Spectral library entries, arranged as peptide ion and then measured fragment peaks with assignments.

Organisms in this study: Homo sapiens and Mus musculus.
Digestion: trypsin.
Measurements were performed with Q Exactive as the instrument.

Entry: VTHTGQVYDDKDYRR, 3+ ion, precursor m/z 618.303
129.102 = 72
130.085 = 10
136.075 = 17 imm. Y
147.112 = 17
172.696 = 7
173.129 = 9 a2
175.119 = 23 y1
186.087 = 7
186.124 = 9
195.088 = 7
201.122 = 8 b2
207.112 = 7
239.113 = 27
245.647 = 7
247.645 = 26 y3²⁺
287.139 = 7
320.174 = 13 b3-H2O
338.180 = 16 b3
369.205 = 34 y5²⁺
383.718 = 9
401.518 = 8
426.719 = 29 y6²⁺
432.970 = 7
476.198 = 7
505.234 = 12
526.259 = 12
528.733 = 9
531.764 = 26
537.271 = 17
545.596 = 52
545.761 = 8
551.598 = 58 y13³⁺
554.768 = 87
573.597 = 8
575.123 = 7
578.940 = 9
579.280 = 19
579.608 = 27
585.277 = 19 y14³⁺
592.786 = 18
601.305 = 12
603.804 = 19
609.315 = 8 y4
609.812 = 100
610.300 = 37
612.301 = 19 prec-H2O³⁺
615.803 = 8
707.838 = 47 y11²⁺
737.404 = 13 y5
740.336 = 12
749.357 = 14 y12-H2O²⁺
749.848 = 16 y12-NH3²⁺
758.362 = 99 y12²⁺
781.374 = 8
818.380 = 14 y13-NH3²⁺
826.896 = 19 y13²⁺
827.381 = 30
853.936 = 9
877.410 = 9 y14²⁺
914.379 = 10
1021.524 = 8
1051.516 = 12
1198.675 = 29
1272.679 = 10
Chance of being right: 0.99

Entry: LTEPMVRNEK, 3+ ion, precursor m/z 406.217
84.045 = 4 imm. E-H2O
84.081 = 15 imm. K-NH3
86.097 = 100 imm. L/I
101.071 = 3
102.055 = 7 imm. E
104.053 = 4 imm. M
110.072 = 4
120.080 = 2
125.108 = 3
129.102 = 15 y1-H2O
130.086 = 8 y1-NH3
136.076 = 2
140.070 = 5
142.123 = 12
147.113 = 10 y1
152.107 = 7
153.102 = 5
159.077 = 2
168.066 = 4
169.133 = 2
173.128 = 1
181.097 = 2
185.092 = 5
187.144 = 17 a2
197.129 = 8 b2-H2O
199.108 = 2
201.106 = 7 internal-PM-CO
203.103 = 31 internal-TE-CO
203.121 = 3
209.092 = 3
213.087 = 7 internal-TE-H2O
215.139 = 5 b2
229.100 = 4 internal-PM
231.097 = 16 internal-TE
231.119 = 1
258.145 = 2 y2-H2O
340.132 = 5
373.185 = 3
388.709 = 4 y6²⁺
428.229 = 4 y7-H2O²⁺
428.721 = 8 y7-NH3²⁺
437.234 = 92 y7²⁺
492.750 = 31 y8-H2O²⁺
501.753 = 3 y8²⁺
517.273 = 2
529.271 = 3 y4-NH3
546.300 = 6 y4
552.281 = 8 y9²⁺
557.270 = 2
627.349 = 1
628.342 = 3 y5-NH3
645.368 = 12 y5
648.320 = 3
709.345 = 2
727.356 = 5 internal-PMVRNE
745.367 = 7
759.381 = 3 y6-NH3
776.409 = 15 y6
810.389 = 3
838.384 = 4
839.374 = 2
855.437 = 2
856.418 = 4
873.461 = 39 y7
Chance of being right: 0.99

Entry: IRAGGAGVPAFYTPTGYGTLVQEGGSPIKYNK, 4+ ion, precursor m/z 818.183
244.165 = 19
260.040 = 10
261.155 = 10 y2
283.143 = 8
310.177 = 9
316.164 = 16 internal-PAF
341.704 = 9 b8²⁺
390.222 = 10
424.216 = 13 y3
499.286 = 9 b11²⁺
505.235 = 10
549.253 = 26
549.753 = 35
552.310 = 13 y4
583.329 = 20 b7
654.406 = 44 a8
660.334 = 14
670.346 = 14 y19³⁺
672.337 = 8
682.398 = 92 b8
685.352 = 9
704.363 = 10
751.923 = 11
762.448 = 17 y6
766.343 = 15
767.334 = 9
789.416 = 8
796.418 = 8
850.491 = 45 b10
880.928 = 8
905.965 = 18 y17²⁺
929.406 = 14
930.408 = 17
956.988 = 14
961.489 = 8
963.519 = 20 y9
969.558 = 13 a11
972.468 = 9
996.005 = 8 y19-H2O²⁺
996.511 = 15 y19-NH3²⁺
997.554 = 42 b11
1000.449 = 12
1001.447 = 13
1005.019 = 71 y19²⁺
1005.519 = 100 y19²⁺ iso1
1037.523 = 11
1046.527 = 9 y20-H2O²⁺
1055.551 = 23 y20²⁺
1078.543 = 10
1086.557 = 9
1092.561 = 18 y10
1097.496 = 76
1098.493 = 87
1132.612 = 8
1137.067 = 15 y21²⁺
1160.615 = 12 b12
1162.596 = 12
1203.598 = 13 y11-NH3
1220.624 = 14 y11
1261.657 = 14 b13
1319.682 = 20 y12
1325.640 = 15
1391.670 = 12
1590.840 = 10 y15
Chance of being right: 0.99